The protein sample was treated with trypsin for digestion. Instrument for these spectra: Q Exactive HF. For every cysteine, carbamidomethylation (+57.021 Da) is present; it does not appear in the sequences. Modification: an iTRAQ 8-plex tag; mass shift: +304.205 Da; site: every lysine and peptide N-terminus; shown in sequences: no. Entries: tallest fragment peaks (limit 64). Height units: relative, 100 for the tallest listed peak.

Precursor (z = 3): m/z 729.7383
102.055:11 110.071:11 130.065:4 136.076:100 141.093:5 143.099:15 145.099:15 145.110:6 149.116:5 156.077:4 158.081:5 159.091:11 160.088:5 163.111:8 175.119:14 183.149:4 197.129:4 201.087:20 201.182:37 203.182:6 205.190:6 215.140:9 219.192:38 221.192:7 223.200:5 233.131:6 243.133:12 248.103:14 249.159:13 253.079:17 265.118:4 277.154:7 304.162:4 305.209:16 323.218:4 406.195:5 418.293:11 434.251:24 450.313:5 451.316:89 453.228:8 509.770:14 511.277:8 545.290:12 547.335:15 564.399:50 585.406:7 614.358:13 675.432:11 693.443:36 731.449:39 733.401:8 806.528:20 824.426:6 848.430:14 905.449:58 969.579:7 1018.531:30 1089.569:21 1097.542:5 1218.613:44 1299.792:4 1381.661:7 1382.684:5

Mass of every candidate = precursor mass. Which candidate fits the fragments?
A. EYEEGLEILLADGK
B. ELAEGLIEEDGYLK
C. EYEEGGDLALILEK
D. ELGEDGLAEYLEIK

Choice D (ELGEDGLAEYLEIK). Matched b and y ions per candidate: 2 for A, 4 for B, 5 for C and 14 for D.

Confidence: 0.99
Fragment annotation: E immonium = 102.055, Y immonium = 136.076, internal AE = 201.087, internal LE-CO = 215.140, internal LE = 243.133, internal YL-CO = 249.159, internal YL = 277.154, whole tag = 305.209, internal EYL = 406.195, b1 = 434.251, y1 = 451.316, b2 = 547.335, y2 = 564.399, y3-H2O = 675.432, y3 = 693.443, b4 = 733.401, y4 = 806.528, b5 = 848.430, b6 = 905.449, y5 = 969.579, b7 = 1018.531, b8 = 1089.569, b9 = 1218.613, b10 = 1381.661